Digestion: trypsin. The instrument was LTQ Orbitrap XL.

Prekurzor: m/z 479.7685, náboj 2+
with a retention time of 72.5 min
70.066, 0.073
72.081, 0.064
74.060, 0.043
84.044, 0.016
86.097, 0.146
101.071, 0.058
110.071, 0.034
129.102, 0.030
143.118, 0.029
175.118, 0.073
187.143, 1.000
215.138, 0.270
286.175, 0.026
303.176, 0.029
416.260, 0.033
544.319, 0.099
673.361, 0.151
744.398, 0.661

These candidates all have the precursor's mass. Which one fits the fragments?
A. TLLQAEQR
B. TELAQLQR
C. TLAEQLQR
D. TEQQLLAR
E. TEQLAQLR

C: TLAEQLQR.

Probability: 0.99
Peak annotations:
74.060 a1
84.044 imm(E-H2O)
86.097 imm(L/I)
101.071 imm(Q)
175.118 y1
187.143 a2
215.138 b2
286.175 b3
303.176 y2
416.260 y3
544.319 y4
673.361 y5
744.398 y6